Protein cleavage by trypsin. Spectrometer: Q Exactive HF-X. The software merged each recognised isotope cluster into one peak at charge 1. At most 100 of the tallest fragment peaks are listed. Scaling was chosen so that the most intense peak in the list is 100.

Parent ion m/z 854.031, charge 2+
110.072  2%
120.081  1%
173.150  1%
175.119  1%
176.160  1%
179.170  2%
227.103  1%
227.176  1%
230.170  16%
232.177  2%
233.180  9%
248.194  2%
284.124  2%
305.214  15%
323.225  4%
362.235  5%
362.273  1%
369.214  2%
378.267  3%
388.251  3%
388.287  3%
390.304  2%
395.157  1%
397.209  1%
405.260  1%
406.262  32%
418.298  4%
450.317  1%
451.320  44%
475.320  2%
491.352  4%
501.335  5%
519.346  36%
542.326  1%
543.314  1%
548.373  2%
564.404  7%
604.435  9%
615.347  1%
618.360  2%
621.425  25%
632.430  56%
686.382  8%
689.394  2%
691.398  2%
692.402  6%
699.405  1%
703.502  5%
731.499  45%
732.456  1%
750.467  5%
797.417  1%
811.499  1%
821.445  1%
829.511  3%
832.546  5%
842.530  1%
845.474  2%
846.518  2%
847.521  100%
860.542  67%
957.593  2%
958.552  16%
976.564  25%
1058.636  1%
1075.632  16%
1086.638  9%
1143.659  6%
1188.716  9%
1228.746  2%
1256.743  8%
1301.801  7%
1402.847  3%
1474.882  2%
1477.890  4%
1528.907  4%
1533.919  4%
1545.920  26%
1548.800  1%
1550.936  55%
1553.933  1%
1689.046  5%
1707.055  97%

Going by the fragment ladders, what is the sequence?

With m/z 854.031 and charge 2+, the precursor has a neutral mass of 1706.047 Da.

The y-ion series, read from the C-terminus, with a start of 19.018 (water plus a proton):
y1 451.320: +432.302 = K(+304.21)
y2 564.404: +113.084 = L/I
y3 621.425: +57.021 = G
y4 750.467: +129.042 = E
y5 847.521: +97.054 = P
y6 976.564: +129.043 = E
y7 1075.632: +99.068 = V
y8 1188.716: +113.084 = L/I
y9 1301.801: +113.085 = L/I
Subtract the last y ion from the whole peptide (MH+): 405.25 = T with the terminal +304.21

b ladder (N-terminus first), start = proton (1.007):
b1 406.262: +405.255 = T with the terminal +304.21
b2 519.346: +113.084 = L/I
b3 632.430: +113.084 = L/I
b4 731.499: +99.069 = V
b5 860.542: +129.043 = E
b6 957.593: +97.051 = P
b7 1086.638: +129.045 = E
b8 1143.659: +57.021 = G
b9 1256.743: +113.084 = L/I
MH+ less water exceeds the last b ion by 432.30, corresponding to K(+304.21)

The matched peptide reads [TMTpro]-TLLVEPEGIK[TMTpro] and has a calculated mass of 1706.048 Da. The ladders do not distinguish L from I.

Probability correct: 99%
Interpreted peaks: internal EP = 227.10 | internal LL = 227.18 | internal PEG = 284.12 | whole tag = 305.21 | a1 = 378.27 | internal PEGI = 397.21 | b1 = 406.26 | y1 = 451.32 | a2 = 491.35 | b2-H2O = 501.34 | b2 = 519.35 | y2 = 564.40 | a3 = 604.44 | y3 = 621.43 | b3 = 632.43 | a4 = 703.50 | b4 = 731.50 | y4-H2O = 732.46 | y4 = 750.47 | y5-H2O = 829.51 | a5 = 832.55 | b5-H2O = 842.53 | y5 = 847.52 | b5 = 860.54 | b6 = 957.59 | y6-H2O = 958.55 | y6 = 976.56 | a7 = 1058.64 | y7 = 1075.63 | b7 = 1086.64 | b8 = 1143.66 | y8 = 1188.72 | a9 = 1228.75 | b9 = 1256.74 | y9 = 1301.80 | precursor = 1707.06